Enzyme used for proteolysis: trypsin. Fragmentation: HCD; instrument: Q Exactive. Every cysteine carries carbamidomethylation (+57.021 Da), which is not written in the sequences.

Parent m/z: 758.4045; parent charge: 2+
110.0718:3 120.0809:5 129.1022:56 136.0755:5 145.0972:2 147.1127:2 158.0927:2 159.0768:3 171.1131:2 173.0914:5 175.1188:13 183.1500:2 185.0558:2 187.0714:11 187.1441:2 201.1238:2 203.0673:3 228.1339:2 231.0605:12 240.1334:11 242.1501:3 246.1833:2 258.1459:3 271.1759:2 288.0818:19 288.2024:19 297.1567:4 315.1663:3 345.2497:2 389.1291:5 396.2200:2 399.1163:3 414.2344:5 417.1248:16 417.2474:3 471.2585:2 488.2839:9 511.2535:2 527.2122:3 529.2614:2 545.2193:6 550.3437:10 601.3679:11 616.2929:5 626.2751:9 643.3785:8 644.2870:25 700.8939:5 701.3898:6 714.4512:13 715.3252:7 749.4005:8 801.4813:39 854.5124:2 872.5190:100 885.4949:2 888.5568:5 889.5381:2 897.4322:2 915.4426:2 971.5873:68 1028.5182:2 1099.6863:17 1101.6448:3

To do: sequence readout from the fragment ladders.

The precursor is at m/z 758.4045, its charge is 2+, and its neutral mass is 1514.794 Da.

y-ion series, C-terminus onward, starting at 19.018 (water plus a proton):
y1 175.1188: +156.1010 = R
y2 288.2024: +113.0836 = L/I
y3 417.2474: +129.0450 = E
y4 488.2839: +71.0365 = A
y5 601.3679: +113.0840 = L/I
y6 714.4512: +113.0833 = L/I
y7 801.4813: +87.0301 = S
y8 872.5190: +71.0377 = A
y9 971.5873: +99.0683 = V
y10 1099.6863: +128.0990 = K
Gap from the last y ion to MH+: 416.12 = a gap of unknown composition

In the b series, reading runs from the N-terminus and begins at a proton (1.007):
b2 231.0605: +230.0532 = tentatively D + D
b3 288.0818: +57.0213 = G
b4 417.1248: +129.0430 = E
b5 545.2193: +128.0945 = K
b6 644.2870: +99.0677 = V
b7 715.3252: +71.0382 = A
b9 915.4426: +200.1174 = possibly L/I + S, or T + V (order not shown)
b10 1028.5182: +113.0756 = L/I

That gives <gap 230.0532>GEKVASLLAELR; these steps do not settle the rest. L = Leu or Ile.

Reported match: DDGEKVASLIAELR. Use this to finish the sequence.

230.0532 = DD (calculated 230.054)
Whole peptide: calculated 1514.794 Da, measured 1514.794.

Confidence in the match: 99%
Annotated peaks: y1-NH3 at 158.0927; int. AS at 159.0768; int. VA at 171.1131; y1 at 175.1188; int. GE at 187.0714; int. SL at 201.1238; a2 at 203.0673; b2 at 231.0605; int. EK-H2O at 240.1334; int. EK at 258.1459; y2-NH3 at 271.1759; b3 at 288.0818; y2 at 288.2024; int. GEK-H2O at 297.1567; int. GEK at 315.1663; a4 at 389.1291; b4-H2O at 399.1163; int. GEKV at 414.2344; b4 at 417.1248; y3 at 417.2474; y4-NH3 at 471.2585; y4 at 488.2839; b5-H2O at 527.2122; b5 at 545.2193; y10^2 at 550.3437; y5 at 601.3679; a6 at 616.2929; b6-H2O at 626.2751; y12^2 at 643.3785; b6 at 644.2870; y13^2 at 700.8939; y13^2 isotope at 701.3898; y6 at 714.4512; b7 at 715.3252; precursor-H2O^2 at 749.4005; y7 at 801.4813; y8-H2O at 854.5124; y8 at 872.5190; b9-H2O at 897.4322; b9 at 915.4426; y9 at 971.5873; b10 at 1028.5182; y10 at 1099.6863